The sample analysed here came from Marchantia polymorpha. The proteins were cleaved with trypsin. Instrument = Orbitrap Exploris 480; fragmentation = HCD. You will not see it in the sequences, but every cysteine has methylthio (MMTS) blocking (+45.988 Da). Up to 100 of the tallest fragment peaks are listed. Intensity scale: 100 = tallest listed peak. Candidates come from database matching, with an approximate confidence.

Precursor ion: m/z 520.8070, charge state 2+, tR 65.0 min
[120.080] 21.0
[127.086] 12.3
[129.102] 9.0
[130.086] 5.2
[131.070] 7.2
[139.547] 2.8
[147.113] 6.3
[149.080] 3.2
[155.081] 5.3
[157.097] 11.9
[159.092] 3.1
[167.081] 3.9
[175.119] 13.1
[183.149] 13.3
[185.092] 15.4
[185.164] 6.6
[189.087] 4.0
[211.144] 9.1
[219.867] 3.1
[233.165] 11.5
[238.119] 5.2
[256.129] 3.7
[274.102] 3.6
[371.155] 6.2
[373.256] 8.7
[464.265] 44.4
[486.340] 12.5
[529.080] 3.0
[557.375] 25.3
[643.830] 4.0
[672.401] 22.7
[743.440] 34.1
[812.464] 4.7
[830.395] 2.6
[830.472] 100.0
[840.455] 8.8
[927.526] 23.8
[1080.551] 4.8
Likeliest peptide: LPSADAIVVR
Est. probability: 0.99
Modified residues: none
Theoretical neutral mass: 1039.6026 Da
Mass error: -3.0 ppm
Bonds covered: 8 of 9
Protein's organism: Marchantia polymorpha
Neutral mass: 1039.599 Da
Peak identities: int. PS-CO 157.10, int. PS-H2O 167.08, y1 175.12, a2 183.15, int. PS 185.09, b2 211.14, int. PSA-H2O 238.12, int. PSA 256.13, int. SAD 274.10, int. PSAD 371.16, y3 373.26, y9²⁺ 464.27, y4 486.34, y5 557.38, y6 672.40, y7 743.44, y8-H2O 812.46, y8 830.47, y9 927.53